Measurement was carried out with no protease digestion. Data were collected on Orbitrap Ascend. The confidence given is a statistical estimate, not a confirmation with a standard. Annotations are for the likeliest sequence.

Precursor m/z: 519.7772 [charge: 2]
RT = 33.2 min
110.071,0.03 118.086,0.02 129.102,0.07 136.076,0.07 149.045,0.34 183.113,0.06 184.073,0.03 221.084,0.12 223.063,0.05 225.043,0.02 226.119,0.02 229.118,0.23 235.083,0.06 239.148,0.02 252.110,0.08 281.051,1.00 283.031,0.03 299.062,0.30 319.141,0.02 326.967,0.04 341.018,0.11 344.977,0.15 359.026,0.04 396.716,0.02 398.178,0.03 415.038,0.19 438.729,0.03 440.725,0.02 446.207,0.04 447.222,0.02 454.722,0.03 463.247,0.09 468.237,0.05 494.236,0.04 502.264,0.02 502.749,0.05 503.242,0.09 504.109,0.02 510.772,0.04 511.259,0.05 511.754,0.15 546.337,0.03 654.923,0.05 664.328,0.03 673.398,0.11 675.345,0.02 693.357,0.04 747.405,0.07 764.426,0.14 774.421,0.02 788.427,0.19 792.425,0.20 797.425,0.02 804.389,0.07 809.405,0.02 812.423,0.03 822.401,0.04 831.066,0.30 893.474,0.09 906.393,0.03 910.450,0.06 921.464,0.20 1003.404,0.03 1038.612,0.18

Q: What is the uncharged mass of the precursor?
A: The value is 1037.540 Da, the product of (m/z − 1.00728) and 2.

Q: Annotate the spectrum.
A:
m/z 118.086: y1
m/z 809.405: y7
m/z 910.450: y8
m/z 693.357: b6
m/z 792.425: b7
m/z 396.716: b7++
m/z 921.464: b8
m/z 229.118: y2-H2O
m/z 675.345: b6-H2O
m/z 774.421: b7-H2O
m/z 764.426: a7
m/z 893.474: a8
m/z 510.772: prec-H2O++
m/z 511.259: prec-NH3++
m/z 136.076: Y immonium

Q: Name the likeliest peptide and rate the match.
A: KTKDGYVEV
Probability correct: 0.99

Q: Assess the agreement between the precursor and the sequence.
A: The theoretical m/z is 519.7769, which gives an error of +0.5 ppm.